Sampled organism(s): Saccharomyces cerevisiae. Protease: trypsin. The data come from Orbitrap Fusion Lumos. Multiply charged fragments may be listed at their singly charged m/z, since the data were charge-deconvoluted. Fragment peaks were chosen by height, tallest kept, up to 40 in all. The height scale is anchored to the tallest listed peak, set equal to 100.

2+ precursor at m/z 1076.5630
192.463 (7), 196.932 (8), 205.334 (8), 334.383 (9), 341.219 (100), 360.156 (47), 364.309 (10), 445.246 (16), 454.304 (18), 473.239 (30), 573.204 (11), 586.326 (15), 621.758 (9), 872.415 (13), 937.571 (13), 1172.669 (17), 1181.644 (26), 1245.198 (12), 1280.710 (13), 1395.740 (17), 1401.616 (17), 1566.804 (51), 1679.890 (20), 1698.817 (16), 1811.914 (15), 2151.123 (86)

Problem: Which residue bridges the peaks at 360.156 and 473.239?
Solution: Gap 113.083: leucine or isoleucine (L/I), residue mass 113.084.

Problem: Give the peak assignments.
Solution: 341.219 -> y3; 360.156 -> b3; 445.246 -> a4; 454.304 -> y4; 473.239 -> b4; 586.326 -> b5; 872.415 -> b8; 937.571 -> y9; 1181.644 -> y11; 1280.710 -> y12; 1395.740 -> y13; 1401.616 -> b13; 1566.804 -> y15; 1679.890 -> y16; 1698.817 -> b16; 1811.914 -> b17

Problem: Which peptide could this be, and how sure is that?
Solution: PFDLLGNDVEDADVVVLPPK
Conf.: 99%

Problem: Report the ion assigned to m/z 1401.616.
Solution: m/z 1401.616 = b13; the first 13 residues (PFDLLGNDVEDAD), charge 1+.

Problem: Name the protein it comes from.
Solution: Suppressor protein STM1 (STM1, P39015), residues 4 to 23.